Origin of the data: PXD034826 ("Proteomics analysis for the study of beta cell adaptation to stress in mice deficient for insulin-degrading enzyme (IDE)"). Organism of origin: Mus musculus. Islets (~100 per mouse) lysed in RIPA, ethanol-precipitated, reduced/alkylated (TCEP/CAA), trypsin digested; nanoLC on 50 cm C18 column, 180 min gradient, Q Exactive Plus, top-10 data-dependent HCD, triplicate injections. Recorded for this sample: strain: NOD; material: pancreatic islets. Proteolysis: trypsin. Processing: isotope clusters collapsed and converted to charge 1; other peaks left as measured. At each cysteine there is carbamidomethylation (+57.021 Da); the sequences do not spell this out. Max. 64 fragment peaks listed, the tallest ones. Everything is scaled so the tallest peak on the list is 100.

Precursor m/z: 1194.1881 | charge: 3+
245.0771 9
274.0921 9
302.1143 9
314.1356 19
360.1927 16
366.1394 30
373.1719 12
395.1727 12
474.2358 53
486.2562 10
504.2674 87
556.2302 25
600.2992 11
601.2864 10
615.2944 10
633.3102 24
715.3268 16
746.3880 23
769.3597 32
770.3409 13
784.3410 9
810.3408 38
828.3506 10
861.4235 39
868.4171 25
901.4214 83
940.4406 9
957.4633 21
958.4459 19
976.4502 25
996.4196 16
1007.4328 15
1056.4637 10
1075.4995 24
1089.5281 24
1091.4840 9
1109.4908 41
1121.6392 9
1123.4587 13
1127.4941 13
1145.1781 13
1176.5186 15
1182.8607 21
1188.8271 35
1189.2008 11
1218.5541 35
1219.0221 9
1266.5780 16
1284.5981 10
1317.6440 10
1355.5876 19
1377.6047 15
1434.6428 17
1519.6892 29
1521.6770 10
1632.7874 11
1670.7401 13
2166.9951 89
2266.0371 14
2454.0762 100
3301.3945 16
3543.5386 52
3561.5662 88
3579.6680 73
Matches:
  EPWDGKDGELPVEDDIDLSDVELDDLEKDEL with a calcium ion in place of two protons (+37.947 Da) (unlocalised) (tentative, 40%)
Observed mass: 3579.542 Da
Peak labels: 504.2674 -> y4; 633.3102 -> y5; 746.3880 -> y6; 861.4235 -> y7; 976.4502 -> y8; 1089.5281 -> y9; 1218.5541 -> y10; 1317.6440 -> y11; 1670.7401 -> y14; 1007.4328 -> y17++; 2454.0762 -> y21; 1434.6428 -> y25++; 828.3506 -> b7; 1127.4941 -> b10; 784.3410 -> b14++; 486.2562 -> y4-H2O; 615.2944 -> y5-H2O; 958.4459 -> y8-H2O; 601.2864 -> y10-NH3++; 1219.0221 -> y21-NH3++; 395.1727 -> b3-H2O; 810.3408 -> b7-H2O; 996.4196 -> b9-H2O; 1109.4908 -> b10-H2O; 1123.4587 -> b20-H2O++; 373.1719 -> int. EKD